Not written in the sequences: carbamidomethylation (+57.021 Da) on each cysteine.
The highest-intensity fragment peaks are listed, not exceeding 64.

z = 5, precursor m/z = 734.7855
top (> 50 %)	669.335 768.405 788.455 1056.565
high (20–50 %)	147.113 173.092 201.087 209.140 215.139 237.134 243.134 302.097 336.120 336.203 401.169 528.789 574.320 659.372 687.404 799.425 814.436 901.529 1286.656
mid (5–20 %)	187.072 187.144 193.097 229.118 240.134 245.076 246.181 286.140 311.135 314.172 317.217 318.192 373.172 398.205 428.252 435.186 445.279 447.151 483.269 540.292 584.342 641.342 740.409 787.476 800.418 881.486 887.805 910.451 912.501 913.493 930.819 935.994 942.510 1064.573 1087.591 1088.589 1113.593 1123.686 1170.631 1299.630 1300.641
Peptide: HVVFGEVLEGYDVVEKIENVKTEPGDKPSQTVK
P(correct): 0.90
Modified residues: none | Explained intensity: 52% | Source protein: Peptidyl-prolyl cis-trans isomerase (MMYC01_205749, A0A175W0I4) | Organism: Madurella mycetomatis | Order not fixed by the main ion series: H1-V2, E9-V13, V14-E18, N19-K21, T22-E23, P24-K27, P28-T31
Peak assignments:
y1: 147.11
internal GE: 187.07
a2: 209.14
internal LE-CO: 215.14
internal EV: 229.12
b2: 237.13
internal LE: 243.13
y2: 246.18
internal GEV: 286.14
b3-H2O: 318.19
internal GYD: 336.12
b3: 336.20
internal PGDK: 398.21
internal GYDV: 435.19
b4: 483.27
y10++: 528.79
b5: 540.29
a6: 641.34
y6: 659.37
b6: 669.34
a7: 740.41
b7: 768.41
y15++: 814.44
b8: 881.49
y10: 1056.57
y20++: 1113.59
y12: 1286.66
Likely interfering peptide: AELEKLDLGGSGELTLEQAVK (3+, m/z 734.06): b2 201.09, b3 314.17, y3 317.22, y4 445.28, y5 574.32, y6 687.40, y7 788.46, y8 901.53, b8 912.50, y10 1087.59

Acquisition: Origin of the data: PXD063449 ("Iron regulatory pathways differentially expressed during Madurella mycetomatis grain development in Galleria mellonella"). Sample from Madurella mycetomatis. Experimental condition: strain: MM55; material: mycelia; treatment: iron limitation; time: 7 days; medium: iron-deplete yeast nitrogen base with glucose and glutamine, pH 6.5; extract: SDS lysate, FASP tryptic digest. Protease used: trypsin. Spectra were acquired by HCD fragmentation; the instrument was Q Exactive.